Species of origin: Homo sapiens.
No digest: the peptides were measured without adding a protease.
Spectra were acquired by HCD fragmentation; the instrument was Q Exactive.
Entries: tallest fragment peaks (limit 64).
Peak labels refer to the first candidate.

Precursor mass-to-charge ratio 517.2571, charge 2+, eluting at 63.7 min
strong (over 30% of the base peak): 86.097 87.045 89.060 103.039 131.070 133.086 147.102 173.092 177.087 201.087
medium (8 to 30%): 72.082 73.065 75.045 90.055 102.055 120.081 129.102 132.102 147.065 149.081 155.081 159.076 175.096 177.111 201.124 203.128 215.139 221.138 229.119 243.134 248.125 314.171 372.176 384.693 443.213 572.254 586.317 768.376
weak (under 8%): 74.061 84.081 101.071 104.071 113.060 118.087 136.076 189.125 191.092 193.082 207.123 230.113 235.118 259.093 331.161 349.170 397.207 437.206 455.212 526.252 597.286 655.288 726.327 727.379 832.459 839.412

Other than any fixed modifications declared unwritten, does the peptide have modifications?
No, nothing to report.

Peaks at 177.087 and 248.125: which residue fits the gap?
The interval measures 71.038 and matches alanine (A), residue mass 71.037.

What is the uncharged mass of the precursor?
The expression (m/z − 1.00728) × 2 evaluates to 1032.500 Da.

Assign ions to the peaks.
y1 +A = 90.055, y2 +S = 177.087, y3 +A = 248.125, y4 +T = 349.170, b2 +AE = 201.087, b3 +I = 314.171, b4 +E = 443.213, b5 +E = 572.254, y2-H2O = 159.076, y3-H2O = 230.113, y4-H2O = 331.161, b7-H2O = 768.376, b8-H2O = 839.412, a2 = 173.092, EIE internal = 372.176, Imm-T = 74.061, Imm-L/I = 86.097, Imm-E = 102.055

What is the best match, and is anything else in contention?
AEIEELTASA
Estimated confidence: secure, 99%

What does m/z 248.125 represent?
m/z 248.125 = y3; the last 3 residues (ASA), charge 1+.